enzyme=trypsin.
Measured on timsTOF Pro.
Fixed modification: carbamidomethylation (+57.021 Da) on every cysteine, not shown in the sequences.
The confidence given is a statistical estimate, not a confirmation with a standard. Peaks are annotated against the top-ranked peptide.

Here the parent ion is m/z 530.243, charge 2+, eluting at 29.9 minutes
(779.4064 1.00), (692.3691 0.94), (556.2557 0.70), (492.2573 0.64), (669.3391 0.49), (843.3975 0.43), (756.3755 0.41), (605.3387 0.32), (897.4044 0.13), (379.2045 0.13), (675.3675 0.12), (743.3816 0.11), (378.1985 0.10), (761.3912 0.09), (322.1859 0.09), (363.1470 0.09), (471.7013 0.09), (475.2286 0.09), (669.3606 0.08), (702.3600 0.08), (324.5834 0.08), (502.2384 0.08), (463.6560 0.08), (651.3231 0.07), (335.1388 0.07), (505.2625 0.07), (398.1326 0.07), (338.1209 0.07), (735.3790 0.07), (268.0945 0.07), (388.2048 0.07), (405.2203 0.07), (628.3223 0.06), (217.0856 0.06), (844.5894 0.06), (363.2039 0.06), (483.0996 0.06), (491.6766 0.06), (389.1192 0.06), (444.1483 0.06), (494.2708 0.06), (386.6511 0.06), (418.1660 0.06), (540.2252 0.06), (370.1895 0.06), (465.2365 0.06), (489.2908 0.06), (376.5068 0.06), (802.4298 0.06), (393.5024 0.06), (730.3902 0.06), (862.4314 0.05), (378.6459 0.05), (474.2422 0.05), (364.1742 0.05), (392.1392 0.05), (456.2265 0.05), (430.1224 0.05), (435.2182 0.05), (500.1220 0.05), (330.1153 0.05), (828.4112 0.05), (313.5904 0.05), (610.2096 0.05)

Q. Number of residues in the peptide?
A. 9 amino acid residues.

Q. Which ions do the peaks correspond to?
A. 322.1859 = y2, 556.2557 = y4, 669.3391 = y5, 756.3755 = y6, 843.3975 = y7, 217.0856 = b2, 492.2573 = y4-CH4SO, 605.3387 = y5-CH4SO, 651.3231 = y5-H2O, 692.3691 = y6-CH4SO, 779.4064 = y7-CH4SO

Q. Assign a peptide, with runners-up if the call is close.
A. DTSSISM[+15.9949]FR
Conf.: almost certain, 98%
Also possible: none in contention

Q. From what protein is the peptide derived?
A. Uncharacterized LOC116054692 (LOC116054692, A0A8C9Y2M6, Sander lucioperca), residues 366 to 374.

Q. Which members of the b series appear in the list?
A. b2.

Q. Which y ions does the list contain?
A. y2, y4, y5, y6 and y7.

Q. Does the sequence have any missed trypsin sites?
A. The peptide contains none.